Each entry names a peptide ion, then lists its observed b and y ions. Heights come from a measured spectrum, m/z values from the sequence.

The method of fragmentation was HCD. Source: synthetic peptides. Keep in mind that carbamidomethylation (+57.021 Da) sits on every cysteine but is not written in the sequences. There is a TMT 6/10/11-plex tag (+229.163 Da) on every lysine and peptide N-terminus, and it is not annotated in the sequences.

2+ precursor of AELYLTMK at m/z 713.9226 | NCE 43
Ion at 301.2073, int. 40 <b1>
Ion at 376.2757, int. 38 <y1>
Ion at 430.2499, int. 100 <b2>
Ion at 507.3162, int. 24 <y2>
Ion at 543.3340, int. 60 <b3>
Ion at 608.3639, int. 29 <y3>
Ion at 706.3973, int. 47 <b4>
Ion at 721.4479, int. 14 <y4>
Ion at 819.4814, int. 17 <b5>
Ion at 884.5113, int. 9 <y5>
Ion at 920.5291, int. 7 <b6>
Ion at 997.5953, int. 3 <y6>
Ion at 1051.5696, int. 1 <b7>
Ion at 1126.6379, int. 2 <y7>

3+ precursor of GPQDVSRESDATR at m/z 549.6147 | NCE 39
Ion at 175.1190, int. 38 <y1>
Ion at 276.1666, int. 3 <y2>
Ion at 287.1917, int. 13 <b1>
Ion at 347.2037, int. 62 <y3>
Ion at 417.7068, int. 3 <y7(2+)>
Ion at 461.2229, int. 3 <y8(2+)>
Ion at 462.2307, int. 4 <y4>
Ion at 485.2694, int. 7 <b7(2+)>
Ion at 510.7571, int. 100 <y9(2+)>
Ion at 512.3030, int. 10 <b3>
Ion at 568.2706, int. 3 <y10(2+)>
Ion at 593.3067, int. 3 <b9(2+)>
Ion at 627.3300, int. 80 <b4>
Ion at 650.8202, int. 80 <b10(2+)>
Ion at 678.3053, int. 14 <y6>
Ion at 680.8262, int. 6 <y12(2+)>
Ion at 686.3387, int. 14 <b11(2+)>
Ion at 726.3984, int. 6 <b5>
Ion at 736.8625, int. 14 <b12(2+)>
Ion at 813.4304, int. 3 <b6>

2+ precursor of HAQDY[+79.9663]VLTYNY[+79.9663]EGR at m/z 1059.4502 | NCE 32
Ion at 175.1190, int. 23 <y1>
Ion at 232.1404, int. 56 <y2>
Ion at 361.1830, int. 14 <y3>
Ion at 367.2291, int. 100 <b1>
Ion at 438.2662, int. 51 <b2>
Ion at 566.3248, int. 31 <b3>
Ion at 604.2126, int. 15 <y4>
Ion at 681.3517, int. 79 <b4>
Ion at 718.2556, int. 25 <y5>
Ion at 879.3624, int. 3 <b11(2+)>
Ion at 881.3189, int. 34 <y6>
Ion at 924.3814, int. 17 <b5>
Ion at 972.3944, int. 5 <b13(2+)>
Ion at 982.3666, int. 44 <y7>
Ion at 1023.4498, int. 30 <b6>
Ion at 1095.4507, int. 29 <y8>
Ion at 1136.5339, int. 27 <b7>
Ion at 1194.5190, int. 10 <y9>
Ion at 1237.5815, int. 7 <b8>
Ion at 1400.6449, int. 5 <b9>
Ion at 1437.5487, int. 29 <y10>
Ion at 1514.6879, int. 5 <b10>
Ion at 1552.5757, int. 7 <y11>
Ion at 1751.6714, int. 16 <y13>
Ion at 1886.7601, int. 4 <b12>
Ion at 1943.7815, int. 4 <b13>

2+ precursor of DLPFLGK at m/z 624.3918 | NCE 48
Ion at 345.1971, int. 100 <b1>
Ion at 376.2757, int. 11 <y1>
Ion at 433.2972, int. 24 <y2>
Ion at 458.2812, int. 23 <b2>
Ion at 546.3813, int. 16 <y3>
Ion at 555.3340, int. 11 <b3>
Ion at 693.4497, int. 11 <y4>
Ion at 702.4024, int. 7 <b4>
Ion at 790.5024, int. 19 <y5>

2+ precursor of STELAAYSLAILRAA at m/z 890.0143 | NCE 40
Ion at 161.0921, int. 3 <y2>
Ion at 317.2022, int. 55 <b1>
Ion at 418.2499, int. 28 <b2>
Ion at 430.2773, int. 12 <y4>
Ion at 543.3613, int. 11 <y5>
Ion at 547.2925, int. 100 <b3>
Ion at 614.3984, int. 15 <y6>
Ion at 660.3766, int. 66 <b4>
Ion at 727.4825, int. 7 <y7>
Ion at 731.4137, int. 79 <b5>
Ion at 802.4508, int. 98 <b6>
Ion at 809.9719, int. 13 <b13(2+)>
Ion at 814.5145, int. 20 <y8>
Ion at 845.4905, int. 5 <b14(2+)>
Ion at 965.5141, int. 27 <b7>
Ion at 977.5778, int. 18 <y9>
Ion at 1048.6150, int. 27 <y10>
Ion at 1052.5461, int. 36 <b8>
Ion at 1119.6521, int. 41 <y11>
Ion at 1165.6302, int. 10 <b9>
Ion at 1232.7361, int. 32 <y12>
Ion at 1236.6674, int. 21 <b10>
Ion at 1361.7787, int. 10 <y13>
Ion at 1462.8264, int. 20 <y14>

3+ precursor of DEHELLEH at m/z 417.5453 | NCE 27
Ion at 156.0768, int. 88 <y1>
Ion at 285.1194, int. 21 <y2>
Ion at 306.1530, int. 66 <b3(2+)>
Ion at 345.1971, int. 44 <b1>
Ion at 370.6743, int. 100 <b4(2+)>
Ion at 389.1981, int. 10 <y6(2+)>
Ion at 398.2034, int. 18 <y3>
Ion at 427.2163, int. 63 <b5(2+)>
Ion at 453.7194, int. 13 <y7(2+)>
Ion at 474.2397, int. 64 <b2>
Ion at 483.7583, int. 16 <b6(2+)>
Ion at 511.2875, int. 27 <y4>
Ion at 548.2796, int. 18 <b7(2+)>
Ion at 611.2986, int. 20 <b3>
Ion at 640.3301, int. 21 <y5>
Ion at 740.3412, int. 7 <b4>
Ion at 853.4253, int. 3 <b5>